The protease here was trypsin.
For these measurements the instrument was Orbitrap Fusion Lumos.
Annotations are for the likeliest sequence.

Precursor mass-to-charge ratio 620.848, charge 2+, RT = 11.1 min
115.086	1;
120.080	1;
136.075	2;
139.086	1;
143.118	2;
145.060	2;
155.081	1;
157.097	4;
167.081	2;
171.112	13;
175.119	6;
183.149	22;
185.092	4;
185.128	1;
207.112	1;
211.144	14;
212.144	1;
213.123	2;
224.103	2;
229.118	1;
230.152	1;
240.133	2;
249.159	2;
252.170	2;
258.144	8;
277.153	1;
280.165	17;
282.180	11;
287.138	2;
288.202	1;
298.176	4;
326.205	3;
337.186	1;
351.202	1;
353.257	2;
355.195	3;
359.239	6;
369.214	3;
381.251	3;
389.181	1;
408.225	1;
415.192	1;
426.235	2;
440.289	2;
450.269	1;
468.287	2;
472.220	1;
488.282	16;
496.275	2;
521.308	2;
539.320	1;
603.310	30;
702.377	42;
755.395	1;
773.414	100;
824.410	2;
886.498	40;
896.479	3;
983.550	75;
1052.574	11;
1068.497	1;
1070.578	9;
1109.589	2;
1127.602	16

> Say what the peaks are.
m/z 175.119: y1
m/z 288.202: y2
m/z 359.239: y3
m/z 488.282: y4
m/z 603.310: y5
m/z 702.377: y6
m/z 773.414: y7
m/z 886.498: y8
m/z 983.550: y9
m/z 1070.578: y10
m/z 1127.602: y11
m/z 171.112: b2
m/z 258.144: b3
m/z 355.195: b4
m/z 539.320: b6
m/z 1052.574: y10-H2O
m/z 1109.589: y11-H2O
m/z 240.133: b3-H2O
m/z 337.186: b4-H2O
m/z 450.269: b5-H2O
m/z 521.308: b6-H2O
m/z 143.118: a2
m/z 230.152: a3
m/z 145.060: internal-GS
m/z 157.097: internal-SP-CO
m/z 167.081: internal-SP-H2O
m/z 183.149: internal-PL-CO
m/z 185.092: internal-SP
m/z 185.128: internal-LA
m/z 211.144: internal-PL
m/z 280.165: internal-SPL-H2O
m/z 282.180: internal-PLA
m/z 298.176: internal-SPL
m/z 369.214: internal-SPLA
m/z 381.251: internal-PLAV
m/z 496.275: internal-PLAVD

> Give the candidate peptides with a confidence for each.
LGSPLAVDEALR
Probability correct: 0.99

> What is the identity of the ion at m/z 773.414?
m/z 773.414 corresponds to y7, i.e. the last 7 residues (AVDEALR), charge 1+.

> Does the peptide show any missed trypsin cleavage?
Missed sites: 0.